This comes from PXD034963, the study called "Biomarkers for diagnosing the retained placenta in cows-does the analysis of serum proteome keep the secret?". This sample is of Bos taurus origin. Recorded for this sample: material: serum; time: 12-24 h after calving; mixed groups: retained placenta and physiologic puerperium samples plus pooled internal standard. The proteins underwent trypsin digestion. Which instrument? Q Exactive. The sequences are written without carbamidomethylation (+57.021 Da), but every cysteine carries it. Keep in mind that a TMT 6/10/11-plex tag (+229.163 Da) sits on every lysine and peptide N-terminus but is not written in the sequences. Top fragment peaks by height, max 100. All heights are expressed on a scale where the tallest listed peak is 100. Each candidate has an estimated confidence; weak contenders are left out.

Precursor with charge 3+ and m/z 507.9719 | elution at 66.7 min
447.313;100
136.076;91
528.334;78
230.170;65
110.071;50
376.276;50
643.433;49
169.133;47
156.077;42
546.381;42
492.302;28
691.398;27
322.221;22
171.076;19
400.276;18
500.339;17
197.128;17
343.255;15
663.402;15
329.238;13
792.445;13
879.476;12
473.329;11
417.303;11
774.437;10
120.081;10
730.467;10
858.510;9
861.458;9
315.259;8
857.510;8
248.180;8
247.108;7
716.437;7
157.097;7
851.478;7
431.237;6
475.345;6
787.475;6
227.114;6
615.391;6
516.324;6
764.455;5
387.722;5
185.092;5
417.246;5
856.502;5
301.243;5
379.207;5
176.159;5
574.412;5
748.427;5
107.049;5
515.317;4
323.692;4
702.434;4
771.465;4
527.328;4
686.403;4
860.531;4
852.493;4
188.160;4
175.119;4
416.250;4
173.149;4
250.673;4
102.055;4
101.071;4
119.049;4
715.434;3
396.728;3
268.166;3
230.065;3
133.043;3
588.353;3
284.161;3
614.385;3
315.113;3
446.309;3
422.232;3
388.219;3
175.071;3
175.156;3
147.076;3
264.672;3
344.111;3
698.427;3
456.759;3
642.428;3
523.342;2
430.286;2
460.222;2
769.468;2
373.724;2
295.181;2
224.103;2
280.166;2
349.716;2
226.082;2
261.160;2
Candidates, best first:
#1 LGQYTSPVAK, probability 99%
Modifications: only the fixed ones
Elemental formula: C64[13C]8H118N14[15N]2O19
Backbone bonds with an ion: 9 of 9
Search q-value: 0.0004
Neutral mass: 1520.894 Da
Stretches of unproven order: none
Labelled peaks: 101.071 (Imm-Q); 136.076 (Imm-Y); 157.097 (internal SP-CO); 169.133 (internal PV-CO); 185.092 (internal SP); 197.128 (internal PV); 230.170 (intact tag); 268.166 (internal PVA); 284.161 (internal SPV); 315.259 (a(1)); 322.221 (y(4)^2); 343.255 (b(1)); 376.276 (y(1)); 400.276 (b(2)); 430.286 (y(2)-NH3); 447.313 (y(2)); 500.339 (a(3)); 528.334 (b(3)); 546.381 (y(3)); 643.433 (y(4)); 663.402 (a(4)); 691.398 (b(4)); 730.467 (y(5)); 764.455 (a(5)); 774.437 (b(5)-H2O); 792.445 (b(5)); 851.478 (a(6)); 879.476 (b(6))